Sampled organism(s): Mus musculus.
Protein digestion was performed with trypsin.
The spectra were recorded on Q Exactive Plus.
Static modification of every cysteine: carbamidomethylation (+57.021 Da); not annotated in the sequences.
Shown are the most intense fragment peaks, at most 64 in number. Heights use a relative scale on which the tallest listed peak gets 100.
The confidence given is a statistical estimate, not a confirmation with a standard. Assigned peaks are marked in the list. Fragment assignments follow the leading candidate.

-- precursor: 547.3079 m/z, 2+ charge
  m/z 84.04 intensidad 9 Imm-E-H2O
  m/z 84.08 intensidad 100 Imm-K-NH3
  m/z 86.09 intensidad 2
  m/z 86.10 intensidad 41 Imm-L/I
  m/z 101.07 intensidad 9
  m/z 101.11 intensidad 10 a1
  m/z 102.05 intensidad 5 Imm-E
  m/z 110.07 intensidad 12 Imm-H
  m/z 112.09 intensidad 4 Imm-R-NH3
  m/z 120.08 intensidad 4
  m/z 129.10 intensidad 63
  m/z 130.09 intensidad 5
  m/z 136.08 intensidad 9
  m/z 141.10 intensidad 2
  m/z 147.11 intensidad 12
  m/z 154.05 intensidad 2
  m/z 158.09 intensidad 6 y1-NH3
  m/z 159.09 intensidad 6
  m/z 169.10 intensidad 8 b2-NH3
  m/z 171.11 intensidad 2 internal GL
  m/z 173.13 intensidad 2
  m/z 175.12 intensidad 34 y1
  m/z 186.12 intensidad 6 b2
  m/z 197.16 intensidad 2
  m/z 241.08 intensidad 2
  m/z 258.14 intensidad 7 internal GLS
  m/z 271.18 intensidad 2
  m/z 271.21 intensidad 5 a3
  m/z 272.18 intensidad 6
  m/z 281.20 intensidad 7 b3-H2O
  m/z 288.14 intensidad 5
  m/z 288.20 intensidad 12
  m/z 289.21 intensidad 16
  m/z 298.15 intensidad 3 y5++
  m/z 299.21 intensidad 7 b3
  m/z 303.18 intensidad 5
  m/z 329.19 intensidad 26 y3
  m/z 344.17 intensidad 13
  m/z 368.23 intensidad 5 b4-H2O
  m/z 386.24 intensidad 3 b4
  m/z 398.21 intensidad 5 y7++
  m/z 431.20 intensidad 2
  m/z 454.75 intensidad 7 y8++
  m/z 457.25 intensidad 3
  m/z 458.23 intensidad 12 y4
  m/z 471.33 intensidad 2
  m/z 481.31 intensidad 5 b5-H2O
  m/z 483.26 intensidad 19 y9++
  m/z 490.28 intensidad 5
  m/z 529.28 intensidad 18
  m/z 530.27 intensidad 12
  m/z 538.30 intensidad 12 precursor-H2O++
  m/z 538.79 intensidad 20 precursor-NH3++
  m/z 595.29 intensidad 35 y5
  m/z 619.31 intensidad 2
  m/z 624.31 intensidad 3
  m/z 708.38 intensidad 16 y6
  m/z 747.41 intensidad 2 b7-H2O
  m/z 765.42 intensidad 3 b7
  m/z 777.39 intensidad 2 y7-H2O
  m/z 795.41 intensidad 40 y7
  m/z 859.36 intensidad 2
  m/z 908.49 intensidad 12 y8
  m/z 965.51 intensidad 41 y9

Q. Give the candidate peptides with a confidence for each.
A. KGLSIHEGPR
Match confidence: 0.99

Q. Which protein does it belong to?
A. Ankyrin repeat and SAM domain-containing protein 3 (Anks3, Q9CZK6), residues 261 to 270.

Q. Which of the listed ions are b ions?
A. b2, b3, b4 and b7.